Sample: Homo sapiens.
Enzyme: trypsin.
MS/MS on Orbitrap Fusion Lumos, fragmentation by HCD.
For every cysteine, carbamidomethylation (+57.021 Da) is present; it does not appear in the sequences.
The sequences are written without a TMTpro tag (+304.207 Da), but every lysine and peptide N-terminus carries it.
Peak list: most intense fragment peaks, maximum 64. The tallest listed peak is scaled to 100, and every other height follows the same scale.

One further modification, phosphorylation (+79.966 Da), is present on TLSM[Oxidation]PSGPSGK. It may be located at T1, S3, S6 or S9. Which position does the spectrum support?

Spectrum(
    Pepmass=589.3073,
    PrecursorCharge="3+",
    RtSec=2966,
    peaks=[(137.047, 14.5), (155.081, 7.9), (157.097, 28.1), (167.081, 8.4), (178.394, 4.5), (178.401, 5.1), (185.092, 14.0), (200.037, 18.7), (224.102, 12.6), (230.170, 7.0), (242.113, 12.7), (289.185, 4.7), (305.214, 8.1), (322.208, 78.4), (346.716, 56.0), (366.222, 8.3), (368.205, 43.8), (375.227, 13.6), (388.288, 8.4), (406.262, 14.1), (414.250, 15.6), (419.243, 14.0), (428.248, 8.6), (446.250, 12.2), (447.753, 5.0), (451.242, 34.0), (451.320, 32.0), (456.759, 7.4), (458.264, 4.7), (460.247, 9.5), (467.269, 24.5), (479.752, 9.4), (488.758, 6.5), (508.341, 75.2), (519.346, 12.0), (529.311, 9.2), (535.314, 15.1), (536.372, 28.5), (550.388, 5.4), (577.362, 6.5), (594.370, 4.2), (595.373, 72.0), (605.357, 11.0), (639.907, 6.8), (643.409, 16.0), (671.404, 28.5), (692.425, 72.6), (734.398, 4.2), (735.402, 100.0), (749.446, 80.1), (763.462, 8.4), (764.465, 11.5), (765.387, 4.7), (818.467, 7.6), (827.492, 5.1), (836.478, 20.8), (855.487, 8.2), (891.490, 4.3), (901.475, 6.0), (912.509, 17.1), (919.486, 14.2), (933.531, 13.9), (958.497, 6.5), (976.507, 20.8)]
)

There is a fit between b1 at 406.262 and b2 at 519.346 and S3, and none between b1 at 406.262 and b2 at 519.346 and T1. Modification at S3 explains y7++ at 467.269, y6 at 836.478 and y7 at 933.531; modification at S6 does not. The fragment evidence, y3 at 595.373, y4 at 692.425 and y5 at 749.446, agrees with S3 but not with S9. The modification is placed on S3, which gives TLS[Phospho]M[Oxidation]PSGPSGK.

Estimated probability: 99%
Marked peaks: y1 451.32, y2 508.34, y3 595.37, y4 692.43, y4++ 346.72, y5 749.45, y5++ 375.23, y6 836.48, y7 933.53, y7++ 467.27, b1 406.26, b2 519.35, y3-H2O 577.36, y3-H2O++ 289.19, y5-H2O++ 366.22, y6-H2O 818.47, y7-H2O++ 458.26, b4-H3PO4 735.40, b6-H3PO4 919.49, b7-H3PO4 976.51, internal GP 155.08, internal PS-CO 157.10, internal PS-H2O 167.08, internal PS 185.09, internal PSG-H2O 224.10, internal PSG 242.11, whole tag 305.21